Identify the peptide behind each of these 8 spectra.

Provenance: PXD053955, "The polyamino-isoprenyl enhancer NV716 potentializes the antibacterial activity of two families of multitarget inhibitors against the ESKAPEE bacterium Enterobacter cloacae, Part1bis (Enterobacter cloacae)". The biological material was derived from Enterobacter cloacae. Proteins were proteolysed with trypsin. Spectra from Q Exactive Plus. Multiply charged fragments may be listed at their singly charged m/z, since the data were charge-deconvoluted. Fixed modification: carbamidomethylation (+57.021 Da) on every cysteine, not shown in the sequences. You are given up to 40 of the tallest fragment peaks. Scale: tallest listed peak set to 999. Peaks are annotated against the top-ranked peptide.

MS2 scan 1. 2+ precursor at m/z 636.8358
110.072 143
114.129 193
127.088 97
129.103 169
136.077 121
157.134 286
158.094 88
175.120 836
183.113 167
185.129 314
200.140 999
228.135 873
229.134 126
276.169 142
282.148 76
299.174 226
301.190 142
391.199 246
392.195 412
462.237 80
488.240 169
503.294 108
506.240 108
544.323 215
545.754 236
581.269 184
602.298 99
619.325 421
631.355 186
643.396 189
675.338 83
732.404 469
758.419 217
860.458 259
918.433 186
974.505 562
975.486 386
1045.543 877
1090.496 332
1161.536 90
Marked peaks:
| m/z | ion |
|---|---|
| 175.120 | y1 +R |
| 276.169 | y2 +T |
| 503.294 | y4 +NI |
| 631.355 | y5 +Q |
| 732.404 | y6 +T |
| 860.458 | y7 +Q |
| 974.505 | y8 +N |
| 1045.543 | y9 +A |
| 228.135 | b2 +NL |
| 299.174 | b3 +A |
| 158.094 | y1-NH3 |
| 282.148 | b3-NH3 |
| 200.140 | a2 |
| 157.134 | internal LA-CO |
| 185.129 | internal LA |
Top candidate: NLANQTQNITR
Confidence: very high
Precursor error: -0.9 ppm; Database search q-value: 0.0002; Neutral mass: 1271.657 Da

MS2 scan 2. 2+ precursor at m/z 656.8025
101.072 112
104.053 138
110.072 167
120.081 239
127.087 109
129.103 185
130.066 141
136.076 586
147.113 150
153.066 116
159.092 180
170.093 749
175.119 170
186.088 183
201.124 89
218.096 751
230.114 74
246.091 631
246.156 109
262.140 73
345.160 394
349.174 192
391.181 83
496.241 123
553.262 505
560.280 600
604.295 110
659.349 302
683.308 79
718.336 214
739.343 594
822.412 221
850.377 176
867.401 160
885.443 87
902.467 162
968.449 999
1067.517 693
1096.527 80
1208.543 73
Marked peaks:
| m/z | ion |
|---|---|
| 147.113 | y1 +K |
| 262.140 | y2 +D |
| 349.174 | y3 +S |
| 496.241 | y4 +F |
| 553.262 | y5 +G |
| 739.343 | y6 +W |
| 867.401 | y7 +Q |
| 968.449 | y8 +T |
| 1067.517 | y9 +V |
| 246.091 | b2 +NM |
| 345.160 | b3 +V |
| 129.103 | y1-H2O |
| 850.377 | y7-NH3 |
| 218.096 | a2 |
| 201.124 | internal VT |
| 230.114 | internal TQ |
| 101.072 | Imm-Q |
| 104.053 | Imm-M |
| 120.081 | Imm-F |
| 159.092 | Imm-W |
Top candidate: NMVTQWGFSDK
Confidence: very high
Precursor error: -1.0 ppm; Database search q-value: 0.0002; Organism: Enterobacter cloacae; Neutral mass: 1311.590 Da

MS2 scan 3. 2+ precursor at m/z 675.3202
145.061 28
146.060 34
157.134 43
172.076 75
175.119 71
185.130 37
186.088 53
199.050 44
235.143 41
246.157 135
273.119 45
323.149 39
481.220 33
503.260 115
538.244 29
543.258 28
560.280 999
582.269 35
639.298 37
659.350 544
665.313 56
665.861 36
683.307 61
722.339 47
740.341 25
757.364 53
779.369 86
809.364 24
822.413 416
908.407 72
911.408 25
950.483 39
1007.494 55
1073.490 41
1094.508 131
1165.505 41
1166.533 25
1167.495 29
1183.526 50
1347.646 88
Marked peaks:
| m/z | ion |
|---|---|
| 175.119 | y1 +R |
| 722.339 | y6 |
| 779.369 | y7 +G |
| 908.407 | y8 +E |
| 1165.505 | y11 +AGE |
| 185.130 | b2 +AL |
| 157.134 | a2 |
Top candidate: ALAGEEGASEPYR
Confidence: high
Precursor error: -0.0 ppm; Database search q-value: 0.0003; Neutral mass: 1348.626 Da

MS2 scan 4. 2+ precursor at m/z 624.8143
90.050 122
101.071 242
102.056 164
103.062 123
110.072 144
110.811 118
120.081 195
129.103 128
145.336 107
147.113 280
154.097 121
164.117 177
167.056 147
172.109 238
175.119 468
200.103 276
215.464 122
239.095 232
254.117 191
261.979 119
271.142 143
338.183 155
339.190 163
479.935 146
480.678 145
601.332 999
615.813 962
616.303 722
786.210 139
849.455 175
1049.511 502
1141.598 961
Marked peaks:
| m/z | ion |
|---|---|
| 147.113 | y1 +K |
| 601.332 | y5 |
| 849.455 | y7 +FT |
| 1049.511 | y9 +AE |
| 200.103 | b2 +QA |
| 271.142 | b3 +A |
| 129.103 | y1-H2O |
| 254.117 | b3-NH3 |
| 101.071 | a1 |
| 172.109 | a2 |
| 615.813 | precursor-H2O++ |
| 616.303 | precursor-NH3++ |
| 102.056 | Imm-E |
| 120.081 | Imm-F |
Top candidate: QAAEFTPNKDK
Confidence: very high
Precursor error: -0.5 ppm; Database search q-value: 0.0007; Neutral mass: 1247.614 Da

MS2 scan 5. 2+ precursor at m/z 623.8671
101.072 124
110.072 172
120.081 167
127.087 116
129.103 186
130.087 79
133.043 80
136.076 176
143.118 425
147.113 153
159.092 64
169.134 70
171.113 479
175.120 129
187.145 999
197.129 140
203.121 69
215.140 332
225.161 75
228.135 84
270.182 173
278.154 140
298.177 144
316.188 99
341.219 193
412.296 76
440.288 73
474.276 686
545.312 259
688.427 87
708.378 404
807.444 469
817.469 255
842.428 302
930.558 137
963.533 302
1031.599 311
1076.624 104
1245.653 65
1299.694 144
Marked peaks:
| m/z | ion |
|---|---|
| 147.113 | y1 +K |
| 278.154 | y2 +M |
| 474.276 | y4 +PV |
| 545.312 | y5 +A |
| 708.378 | y6 +Y |
| 807.444 | y7 +V |
| 963.533 | y9 +GV |
| 1076.624 | y10 +L |
| 171.113 | b2 +AV |
| 341.219 | b4 +LG |
| 440.288 | b5 +V |
| 129.103 | y1-H2O |
| 130.087 | y1-NH3 |
| 143.118 | a2 |
| 412.296 | a5 |
| 169.134 | internal PV-CO |
| 197.129 | internal PV |
| 270.182 | internal VLG |
| 136.076 | Imm-Y |
Top candidate: AVLGVVYAPVMK
Confidence: very high
Precursor error: +3.3 ppm; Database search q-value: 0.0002; Organism: Enterobacter cloacae; Neutral mass: 1245.720 Da

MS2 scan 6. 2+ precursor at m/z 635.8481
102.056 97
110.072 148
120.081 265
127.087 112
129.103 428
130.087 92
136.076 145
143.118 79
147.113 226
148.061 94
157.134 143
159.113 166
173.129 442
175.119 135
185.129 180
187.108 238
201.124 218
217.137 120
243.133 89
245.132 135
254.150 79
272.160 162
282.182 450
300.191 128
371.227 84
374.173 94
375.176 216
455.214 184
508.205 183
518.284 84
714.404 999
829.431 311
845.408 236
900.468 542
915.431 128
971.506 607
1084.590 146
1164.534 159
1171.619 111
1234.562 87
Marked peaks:
| m/z | ion |
|---|---|
| 147.113 | y1 +K |
| 518.284 | y4 +EEI |
| 714.404 | y6 +PV |
| 829.431 | y7 +D |
| 900.468 | y8 +A |
| 971.506 | y9 +A |
| 1084.590 | y10 +L |
| 1171.619 | y11 +S |
| 187.108 | b2 +VS |
| 300.191 | b3 +L |
| 371.227 | b4 +A |
| 129.103 | y1-H2O |
| 130.087 | y1-NH3 |
| 282.182 | b3-H2O |
| 159.113 | a2 |
| 157.134 | internal LA-CO |
| 173.129 | internal SL-CO |
| 185.129 | internal LA |
| 201.124 | internal SL |
| 243.133 | internal EI |
| 254.150 | internal SLA-H2O |
| 272.160 | internal SLA |
| 455.214 | internal PVEE |
| 102.056 | Imm-E |
Top candidate: VSLAADPVEEIK
Confidence: very high
Precursor error: +0.0 ppm; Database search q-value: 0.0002; Organism: Enterobacter cloacae; Neutral mass: 1269.682 Da

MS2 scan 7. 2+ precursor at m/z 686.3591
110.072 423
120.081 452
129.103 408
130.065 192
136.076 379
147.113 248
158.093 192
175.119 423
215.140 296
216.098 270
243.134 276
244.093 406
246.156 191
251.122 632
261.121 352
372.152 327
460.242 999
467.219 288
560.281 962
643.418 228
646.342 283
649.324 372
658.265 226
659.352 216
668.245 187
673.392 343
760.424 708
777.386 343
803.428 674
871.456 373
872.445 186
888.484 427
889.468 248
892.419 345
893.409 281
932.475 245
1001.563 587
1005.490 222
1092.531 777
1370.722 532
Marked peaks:
| m/z | ion |
|---|---|
| 147.113 | y1 +K |
| 460.242 | y4 +PES |
| 646.342 | y6 +SV |
| 129.103 | y1-H2O |
| 467.219 | b5-H2O |
Top candidate: EGINAQISVPESK
Confidence: high
Precursor error: -0.4 ppm; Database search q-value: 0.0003; Neutral mass: 1370.704 Da

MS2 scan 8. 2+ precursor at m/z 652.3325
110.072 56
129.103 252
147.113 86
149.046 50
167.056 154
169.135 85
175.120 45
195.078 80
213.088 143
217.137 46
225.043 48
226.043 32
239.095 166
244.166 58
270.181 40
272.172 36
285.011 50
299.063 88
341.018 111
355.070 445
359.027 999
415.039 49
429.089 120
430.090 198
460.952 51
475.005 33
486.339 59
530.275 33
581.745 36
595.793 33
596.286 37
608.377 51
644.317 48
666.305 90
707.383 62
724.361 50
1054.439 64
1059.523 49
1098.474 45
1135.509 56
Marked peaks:
| m/z | ion |
|---|---|
| 147.113 | y1 +K |
| 707.383 | y7 |
| 1059.523 | y10 +TNH |
| 530.275 | y10++ |
| 595.793 | y11++ +M |
| 129.103 | y1-H2O |
| 217.137 | a2 |
| 110.072 | Imm-H |
Top candidate: LMTNHGGGNFKK
Confidence: high
Precursor error: +0.1 ppm; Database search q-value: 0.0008; Organism: Enterobacter cloacae; Neutral mass: 1302.650 Da